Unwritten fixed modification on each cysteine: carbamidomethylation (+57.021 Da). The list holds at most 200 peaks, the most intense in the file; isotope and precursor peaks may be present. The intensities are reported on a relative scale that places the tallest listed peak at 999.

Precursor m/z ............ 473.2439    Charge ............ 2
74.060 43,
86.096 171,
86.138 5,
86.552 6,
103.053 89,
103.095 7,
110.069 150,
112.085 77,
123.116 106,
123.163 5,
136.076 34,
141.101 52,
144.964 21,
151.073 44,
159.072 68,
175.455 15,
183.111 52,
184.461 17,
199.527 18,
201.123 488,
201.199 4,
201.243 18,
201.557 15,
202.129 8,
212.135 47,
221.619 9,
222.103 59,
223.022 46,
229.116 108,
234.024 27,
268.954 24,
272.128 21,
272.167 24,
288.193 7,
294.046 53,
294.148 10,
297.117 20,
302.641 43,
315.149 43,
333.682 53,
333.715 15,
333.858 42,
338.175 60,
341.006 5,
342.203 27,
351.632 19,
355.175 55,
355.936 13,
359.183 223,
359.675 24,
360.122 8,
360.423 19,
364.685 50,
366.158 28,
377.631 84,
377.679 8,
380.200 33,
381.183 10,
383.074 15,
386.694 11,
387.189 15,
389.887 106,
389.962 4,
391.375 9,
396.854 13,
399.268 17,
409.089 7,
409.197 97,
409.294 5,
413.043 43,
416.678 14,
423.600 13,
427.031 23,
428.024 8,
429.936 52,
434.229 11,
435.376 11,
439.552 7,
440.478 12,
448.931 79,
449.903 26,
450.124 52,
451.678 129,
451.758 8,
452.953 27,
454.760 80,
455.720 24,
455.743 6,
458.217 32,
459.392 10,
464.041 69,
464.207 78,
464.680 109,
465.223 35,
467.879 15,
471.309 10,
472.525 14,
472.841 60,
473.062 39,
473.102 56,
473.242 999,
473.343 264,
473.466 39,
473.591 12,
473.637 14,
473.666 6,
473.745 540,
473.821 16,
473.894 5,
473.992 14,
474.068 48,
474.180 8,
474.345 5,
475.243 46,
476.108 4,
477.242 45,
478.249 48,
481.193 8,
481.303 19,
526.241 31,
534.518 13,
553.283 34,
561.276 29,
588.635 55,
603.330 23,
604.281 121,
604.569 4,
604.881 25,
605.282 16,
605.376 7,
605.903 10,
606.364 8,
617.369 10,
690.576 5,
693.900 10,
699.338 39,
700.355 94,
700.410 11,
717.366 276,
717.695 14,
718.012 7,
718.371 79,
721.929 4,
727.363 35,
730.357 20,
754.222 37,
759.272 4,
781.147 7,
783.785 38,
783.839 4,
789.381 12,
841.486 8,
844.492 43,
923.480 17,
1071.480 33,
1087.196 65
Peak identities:
y2 +YR	338.175
y3 +H	475.243
y4 +E	604.281
y4++	302.641
y5 +L	717.366
y5++	359.183
b2 +DI	229.116
b3 +L	342.203
y3-NH3	458.217
y5-NH3	700.355
a2	201.123
precursor++	473.242
imm(L/I)	86.096
imm(H)	110.069
imm(R-NH3)	112.085
imm(Y)	136.076
y4 13C	605.282
y5 13C	718.371
Leading candidate: DILEHYR
Probability: 0.25
Lower-ranked matches: another sequence or form (0.75)
Precursor neutral mass: 944.473 Da

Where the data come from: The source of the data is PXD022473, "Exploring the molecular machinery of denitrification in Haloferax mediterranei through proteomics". Taxonomy: Haloferax mediterranei ATCC 33500. Proteins were cut into peptides with trypsin. The technique used to fragment the peptides was CID.